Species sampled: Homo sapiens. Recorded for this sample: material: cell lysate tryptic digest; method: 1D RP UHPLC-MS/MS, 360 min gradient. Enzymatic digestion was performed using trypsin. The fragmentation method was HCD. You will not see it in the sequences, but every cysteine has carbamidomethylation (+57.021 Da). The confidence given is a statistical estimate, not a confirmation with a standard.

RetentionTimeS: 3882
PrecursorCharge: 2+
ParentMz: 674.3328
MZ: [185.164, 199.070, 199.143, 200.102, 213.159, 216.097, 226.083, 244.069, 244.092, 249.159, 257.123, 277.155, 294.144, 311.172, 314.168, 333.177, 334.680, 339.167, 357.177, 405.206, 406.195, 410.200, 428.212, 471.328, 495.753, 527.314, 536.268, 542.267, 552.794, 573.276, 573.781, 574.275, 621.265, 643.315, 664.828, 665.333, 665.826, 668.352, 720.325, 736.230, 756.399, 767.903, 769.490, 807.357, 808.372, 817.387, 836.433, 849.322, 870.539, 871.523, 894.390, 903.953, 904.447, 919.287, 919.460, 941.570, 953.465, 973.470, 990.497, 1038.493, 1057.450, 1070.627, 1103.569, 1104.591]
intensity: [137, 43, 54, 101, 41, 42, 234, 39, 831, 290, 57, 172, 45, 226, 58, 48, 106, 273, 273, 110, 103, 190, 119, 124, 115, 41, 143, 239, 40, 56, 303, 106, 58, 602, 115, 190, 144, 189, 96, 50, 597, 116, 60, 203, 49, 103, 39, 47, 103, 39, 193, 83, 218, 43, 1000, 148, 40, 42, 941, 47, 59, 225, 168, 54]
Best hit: ENIAYLTHTER picked at isotope +1 (90%)
Calculated monoisotopic mass: 1345.6626 Da; Explained intensity: 59%; Bond coverage: 7 of 10; From protein: Tuftelin-interacting protein 11 (TFIP11, Q9UBB9); Position in protein: 729-739; Residues the ladder does not order: E1-N2, T9-R11
Annotated peaks: {"216.097": "a2", "226.083": "b2-H2O", "244.092": "b2", "249.159": "internal YL-CO", "277.155": "internal YL", "339.167": "b3-H2O", "357.177": "b3", "405.206": "y3", "410.200": "b4-H2O", "428.212": "b4", "495.753": "y8++", "542.267": "y4", "643.315": "y5", "664.828": "parent-H2O++", "665.333": "parent-H2O++ isotope", "756.399": "y6", "919.460": "y7", "973.470": "y8-NH3", "990.497": "y8"}